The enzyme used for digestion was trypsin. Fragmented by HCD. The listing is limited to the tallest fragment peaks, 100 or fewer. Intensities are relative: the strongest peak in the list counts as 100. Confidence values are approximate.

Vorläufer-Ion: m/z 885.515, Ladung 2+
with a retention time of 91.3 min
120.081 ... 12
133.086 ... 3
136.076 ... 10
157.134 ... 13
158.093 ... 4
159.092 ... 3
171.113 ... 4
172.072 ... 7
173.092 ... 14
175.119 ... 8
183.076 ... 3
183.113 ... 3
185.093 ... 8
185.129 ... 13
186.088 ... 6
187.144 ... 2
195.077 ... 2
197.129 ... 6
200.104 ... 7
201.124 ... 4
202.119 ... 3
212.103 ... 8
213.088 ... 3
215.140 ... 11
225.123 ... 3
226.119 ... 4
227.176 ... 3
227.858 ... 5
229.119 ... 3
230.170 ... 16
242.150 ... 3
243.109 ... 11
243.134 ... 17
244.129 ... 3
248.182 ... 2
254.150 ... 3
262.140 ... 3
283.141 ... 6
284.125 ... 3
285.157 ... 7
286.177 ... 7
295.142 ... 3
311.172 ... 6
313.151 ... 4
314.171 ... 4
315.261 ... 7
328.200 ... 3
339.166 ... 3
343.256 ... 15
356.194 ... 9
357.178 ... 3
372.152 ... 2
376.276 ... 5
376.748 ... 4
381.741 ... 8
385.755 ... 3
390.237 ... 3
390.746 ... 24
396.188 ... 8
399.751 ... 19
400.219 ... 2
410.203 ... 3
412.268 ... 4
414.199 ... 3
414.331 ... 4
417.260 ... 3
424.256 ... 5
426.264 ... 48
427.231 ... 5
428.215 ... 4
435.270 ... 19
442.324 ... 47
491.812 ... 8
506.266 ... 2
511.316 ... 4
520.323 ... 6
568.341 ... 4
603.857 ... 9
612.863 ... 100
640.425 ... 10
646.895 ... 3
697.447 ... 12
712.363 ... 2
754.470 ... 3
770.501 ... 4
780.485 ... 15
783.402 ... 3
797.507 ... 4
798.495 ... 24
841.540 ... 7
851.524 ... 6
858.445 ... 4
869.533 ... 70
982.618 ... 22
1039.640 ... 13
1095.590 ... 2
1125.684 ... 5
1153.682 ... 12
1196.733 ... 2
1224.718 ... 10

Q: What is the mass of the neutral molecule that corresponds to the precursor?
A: 1769.015 Da, obtained as 2 × (m/z − 1.00728).

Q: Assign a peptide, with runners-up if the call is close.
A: (+229.16)-IVPTGTALGNALELAT
Reliability: very high

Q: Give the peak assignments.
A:
* 343.256 = b1
* 442.324 = b2
* 640.425 = b4
* 697.447 = b5
* 798.495 = b6
* 869.533 = b7
* 982.618 = b8
* 1039.640 = b9
* 1153.682 = b10
* 1224.718 = b11
* 173.092 = y2-H2O
* 286.177 = y3-H2O
* 780.485 = b6-H2O
* 851.524 = b7-H2O
* 315.261 = a1
* 414.331 = a2
* 770.501 = a6
* 841.540 = a7
* 1125.684 = a10
* 242.150 = internal-ALG
* 243.109 = internal-GNA
* 285.157 = internal-LGN
* 314.171 = internal-ALE
* 356.194 = internal-ALGN
* 357.178 = internal-PTGT
* 428.215 = internal-NALE
* 230.170 = whole tag

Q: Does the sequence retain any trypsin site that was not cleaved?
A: It has none.